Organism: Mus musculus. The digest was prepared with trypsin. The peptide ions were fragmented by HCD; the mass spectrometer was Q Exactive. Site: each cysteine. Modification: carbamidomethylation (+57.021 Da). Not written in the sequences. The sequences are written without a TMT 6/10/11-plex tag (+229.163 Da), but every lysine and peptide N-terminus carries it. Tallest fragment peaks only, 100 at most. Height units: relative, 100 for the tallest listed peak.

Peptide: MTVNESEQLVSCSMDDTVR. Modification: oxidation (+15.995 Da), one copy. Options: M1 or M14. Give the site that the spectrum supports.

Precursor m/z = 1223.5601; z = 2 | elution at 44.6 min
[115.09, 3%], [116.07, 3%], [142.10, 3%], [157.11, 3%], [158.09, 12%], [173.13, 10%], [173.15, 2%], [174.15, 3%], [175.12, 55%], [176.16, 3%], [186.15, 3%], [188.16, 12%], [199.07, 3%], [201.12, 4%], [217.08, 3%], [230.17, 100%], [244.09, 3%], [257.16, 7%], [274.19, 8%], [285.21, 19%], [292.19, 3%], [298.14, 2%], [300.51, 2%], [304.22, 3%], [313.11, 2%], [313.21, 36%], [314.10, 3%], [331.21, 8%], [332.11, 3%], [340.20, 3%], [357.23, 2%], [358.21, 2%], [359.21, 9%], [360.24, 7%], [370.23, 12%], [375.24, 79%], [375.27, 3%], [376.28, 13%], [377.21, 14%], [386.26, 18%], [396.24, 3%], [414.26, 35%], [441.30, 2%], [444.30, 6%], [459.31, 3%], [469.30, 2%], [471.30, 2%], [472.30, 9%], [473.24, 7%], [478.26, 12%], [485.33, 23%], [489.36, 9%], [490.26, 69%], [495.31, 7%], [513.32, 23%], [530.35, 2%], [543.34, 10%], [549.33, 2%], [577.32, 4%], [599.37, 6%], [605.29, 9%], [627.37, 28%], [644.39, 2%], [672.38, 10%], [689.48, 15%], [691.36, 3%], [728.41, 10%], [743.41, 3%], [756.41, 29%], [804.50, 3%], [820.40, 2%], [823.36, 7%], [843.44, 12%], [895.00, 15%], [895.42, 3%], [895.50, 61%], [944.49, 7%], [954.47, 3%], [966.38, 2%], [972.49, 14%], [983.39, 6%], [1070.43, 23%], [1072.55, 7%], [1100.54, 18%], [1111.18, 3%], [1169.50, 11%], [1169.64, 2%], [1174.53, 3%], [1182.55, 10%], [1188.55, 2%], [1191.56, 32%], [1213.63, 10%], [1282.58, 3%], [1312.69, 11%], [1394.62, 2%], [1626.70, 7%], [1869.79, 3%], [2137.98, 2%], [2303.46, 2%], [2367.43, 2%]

The site turns out to be M1: M(ox)TVNESEQLVSCSMDDTVR. M1, not M14, is consistent with b1 at 377.21, b2 at 478.26 and y9 at 1070.43.

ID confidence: high, 99%
Labelled peaks:
175.12 y1
274.19 y2
375.24 y3
490.26 y4
605.29 y5
823.36 y7
983.39 y8
1070.43 y9
1169.50 y10
1282.58 y11
1626.70 y14
1869.79 y16
377.21 b1
478.26 b2
577.32 b3
691.36 b4
820.40 b5
157.11 y1-18
158.09 y1-17
257.16 y2-17
357.23 y3-18
358.21 y3-17
473.24 y4-17
966.38 y8-17
414.26 b2-64
513.32 b3-64
627.37 b4-64
756.41 b5-64
843.44 b6-64
972.49 b7-64
1100.54 b8-64
1213.63 b9-64
1312.69 b10-64
549.33 a3
1191.56 precursor-64^2
314.10 internal DDT-18
332.11 internal DDT
230.17 intact tag